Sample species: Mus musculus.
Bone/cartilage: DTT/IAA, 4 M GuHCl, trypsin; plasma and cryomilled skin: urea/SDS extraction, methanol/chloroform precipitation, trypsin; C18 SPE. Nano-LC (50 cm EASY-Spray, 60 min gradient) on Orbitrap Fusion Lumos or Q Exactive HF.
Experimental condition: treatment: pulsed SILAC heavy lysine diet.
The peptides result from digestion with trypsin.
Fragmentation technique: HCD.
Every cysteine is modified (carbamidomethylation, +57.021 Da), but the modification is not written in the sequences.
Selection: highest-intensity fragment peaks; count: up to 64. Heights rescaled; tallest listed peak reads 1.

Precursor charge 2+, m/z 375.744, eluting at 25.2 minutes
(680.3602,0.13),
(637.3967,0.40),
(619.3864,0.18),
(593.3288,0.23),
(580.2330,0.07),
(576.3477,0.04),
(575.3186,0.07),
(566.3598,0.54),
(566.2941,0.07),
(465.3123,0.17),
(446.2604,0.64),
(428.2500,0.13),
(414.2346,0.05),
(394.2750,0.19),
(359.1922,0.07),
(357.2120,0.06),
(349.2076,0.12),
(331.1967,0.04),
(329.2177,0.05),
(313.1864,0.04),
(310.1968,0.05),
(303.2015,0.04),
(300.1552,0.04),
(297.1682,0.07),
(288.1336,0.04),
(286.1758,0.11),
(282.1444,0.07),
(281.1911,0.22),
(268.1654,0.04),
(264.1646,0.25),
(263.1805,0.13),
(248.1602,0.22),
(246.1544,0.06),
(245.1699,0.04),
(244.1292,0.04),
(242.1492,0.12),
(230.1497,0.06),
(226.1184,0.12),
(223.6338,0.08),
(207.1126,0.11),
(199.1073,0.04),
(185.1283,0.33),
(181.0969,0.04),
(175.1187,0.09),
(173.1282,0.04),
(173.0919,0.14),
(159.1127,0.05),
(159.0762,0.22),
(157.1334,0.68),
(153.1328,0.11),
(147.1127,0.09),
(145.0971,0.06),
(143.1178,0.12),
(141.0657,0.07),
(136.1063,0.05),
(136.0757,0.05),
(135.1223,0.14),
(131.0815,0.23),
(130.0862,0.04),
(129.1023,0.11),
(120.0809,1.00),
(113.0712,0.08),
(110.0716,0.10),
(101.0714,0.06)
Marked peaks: y1 +K[Label:13C(6)] at 153.1328; y2 +Q at 281.1911; y3 +L at 394.2750; y4 +A at 465.3123; y5 +T at 566.3598; y6 +A at 637.3967; b2 +LA at 185.1283; b3 +T at 286.1758; b4 +A at 357.2120; y1-H2O at 135.1223; y1-NH3 at 136.1063; y2-H2O at 263.1805; y2-NH3 at 264.1646; y6-H2O at 619.3864; y6-H2O 2+ at 310.1968; b3-H2O at 268.1654; a2 at 157.1334; a4 at 329.2177; internal ATA-H2O at 226.1184; internal ATA at 244.1292; internal ALQ at 313.1864; internal TALQ at 414.2346; Q immonium at 101.0714
Best hit: LATALQK[Label:13C(6)]
Estimated confidence: 95%
Alternatives: n/a
PTMs: a heavy SILAC label on K7 | Formula: C27[13C]6H61N9O10 | Explained intensity: 44% | Backbone bonds with an ion: 6 of 6 | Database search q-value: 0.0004 | Order not fixed by the main ion series: none